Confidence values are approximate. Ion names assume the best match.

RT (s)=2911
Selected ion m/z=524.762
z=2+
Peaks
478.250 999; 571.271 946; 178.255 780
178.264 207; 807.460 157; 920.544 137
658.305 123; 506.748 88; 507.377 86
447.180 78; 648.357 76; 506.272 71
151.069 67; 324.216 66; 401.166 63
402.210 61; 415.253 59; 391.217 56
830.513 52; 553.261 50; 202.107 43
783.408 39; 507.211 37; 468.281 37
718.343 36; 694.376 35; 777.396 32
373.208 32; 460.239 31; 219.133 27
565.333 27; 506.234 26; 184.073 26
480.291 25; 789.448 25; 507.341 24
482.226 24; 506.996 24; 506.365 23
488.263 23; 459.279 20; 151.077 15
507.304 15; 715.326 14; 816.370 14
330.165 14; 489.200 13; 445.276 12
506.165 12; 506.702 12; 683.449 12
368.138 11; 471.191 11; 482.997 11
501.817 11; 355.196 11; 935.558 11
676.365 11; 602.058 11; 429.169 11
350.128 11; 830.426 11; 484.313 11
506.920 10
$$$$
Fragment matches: 391.217 y4; 478.250 y5; 648.357 y7; 777.396 y8; 401.166 b4; 571.271 b6; 658.305 b7; 715.326 b8; 816.370 b9; 373.208 y4-H2O; 460.239 y5-H2O; 830.426 y9-H2O; 553.261 b6-H2O
ID: AEAEGLSGTTL
Probability: 99%
Elemental formula: C43H73N11O19
Backbone bonds with an ion: 6 of 10
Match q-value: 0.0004
Organism: Homo sapiens
Neutral mass: 1047.509 Da
Probable second peptide in the scan: KLLEKAFSI, charge 2, m/z 524.82; its peaks: 219.133 y2; 484.313 b4; 565.333 y5; 683.449 b6; 694.376 y6; 807.460 y7; 830.513 b7; 920.544 y8

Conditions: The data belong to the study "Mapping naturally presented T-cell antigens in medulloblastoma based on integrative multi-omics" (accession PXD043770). The sample was taken from Homo sapiens. Sample conditions: material: brain tumor tissue; clinical group: medulloblastoma; extract: HLA class I immunoprecipitation (W6/32). There was no protease digestion in this experiment. Instrument = Orbitrap Fusion Lumos; fragmentation = CID.